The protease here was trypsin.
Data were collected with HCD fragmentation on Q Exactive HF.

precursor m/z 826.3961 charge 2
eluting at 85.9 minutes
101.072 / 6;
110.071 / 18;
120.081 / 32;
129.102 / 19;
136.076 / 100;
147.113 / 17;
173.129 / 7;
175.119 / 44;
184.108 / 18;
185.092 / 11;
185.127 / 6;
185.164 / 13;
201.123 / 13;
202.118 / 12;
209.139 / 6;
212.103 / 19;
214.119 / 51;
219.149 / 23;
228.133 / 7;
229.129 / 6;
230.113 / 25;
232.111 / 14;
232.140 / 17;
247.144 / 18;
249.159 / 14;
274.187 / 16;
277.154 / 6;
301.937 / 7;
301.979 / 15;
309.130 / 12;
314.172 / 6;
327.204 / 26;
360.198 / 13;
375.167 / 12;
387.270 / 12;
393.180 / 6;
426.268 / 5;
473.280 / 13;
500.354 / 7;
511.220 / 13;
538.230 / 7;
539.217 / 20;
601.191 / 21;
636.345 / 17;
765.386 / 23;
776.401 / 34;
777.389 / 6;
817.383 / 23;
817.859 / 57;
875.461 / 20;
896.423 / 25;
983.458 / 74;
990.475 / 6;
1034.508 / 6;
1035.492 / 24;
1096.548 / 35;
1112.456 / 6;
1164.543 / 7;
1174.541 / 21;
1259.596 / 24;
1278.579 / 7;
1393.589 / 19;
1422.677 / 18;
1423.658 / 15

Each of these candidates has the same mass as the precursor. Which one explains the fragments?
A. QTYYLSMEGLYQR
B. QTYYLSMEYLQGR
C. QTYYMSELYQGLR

Which one? B, QTYYLSMEYLQGR. In terms of matched b and y ions, the counts are 10 for A, 13 for B and 8 for C.

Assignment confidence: 99%
Fragment annotation: 136.076 = imm(Y) | 983.458 = y8 | 175.119 = y1 | 1096.548 = y9 | 896.423 = y7 | 230.113 = b2 | 1259.596 = y10 | 817.383 = precursor-18^2 | 765.386 = y6 | 539.217 = b4-17 | 212.103 = b2-18 | 1422.677 = y11 | 232.140 = y2 | 636.345 = y5 | 249.159 = internal YL-28 | 201.123 = internal LS | 360.198 = y3 | 473.280 = y4 | 202.118 = a2 | 375.167 = b3-18 | 173.129 = internal LS-28 | 538.230 = b4-18 | 393.180 = b3 | 101.072 = a1 | 277.154 = internal YL